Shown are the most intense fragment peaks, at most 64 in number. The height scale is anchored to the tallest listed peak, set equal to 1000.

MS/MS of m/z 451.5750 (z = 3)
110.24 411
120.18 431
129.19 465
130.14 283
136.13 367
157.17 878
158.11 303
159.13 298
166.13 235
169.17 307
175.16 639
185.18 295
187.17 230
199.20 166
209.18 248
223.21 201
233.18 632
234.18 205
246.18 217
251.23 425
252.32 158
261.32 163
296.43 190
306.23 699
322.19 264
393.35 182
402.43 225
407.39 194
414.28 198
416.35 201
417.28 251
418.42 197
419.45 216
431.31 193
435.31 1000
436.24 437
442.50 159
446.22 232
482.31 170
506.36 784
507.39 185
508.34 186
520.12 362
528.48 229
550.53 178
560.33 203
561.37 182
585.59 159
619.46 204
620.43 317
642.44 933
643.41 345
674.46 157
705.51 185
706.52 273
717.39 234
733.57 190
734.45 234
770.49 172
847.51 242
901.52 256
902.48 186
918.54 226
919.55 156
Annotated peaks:
y_1 175.16
y_2 306.23
y_5 620.43
y_6 734.45
y_9^2 528.48
b_2 185.18
b_6 619.46
b_7 733.57
y_6-17 717.39
a_2 or y_1-18 157.17
b_4-18 or y_3-18 417.28
b_4 or y_3 435.31
b_5 or y_4 506.36
y_7 or b_8 847.51
y_8-17 or b_9-17 901.52
y_8 or b_9 918.54
H immonium 110.24
ID: AIIHAINNAEMR (prob. 0.99)
Formula: C57H97N19O17S
Monoisotopic mass: 1351.7031 Da
Mass error: +0.1 ppm
Bonds covered: 6 of 11
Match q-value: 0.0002
Order not shown by the fragments: A1-I2, H4-I6, N8-E10

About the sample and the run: Proteolysis: trypsin. Spectra from Orbitrap Fusion, fragmentation method HCD. MS2 resolution: low (0.5 m/z tolerance).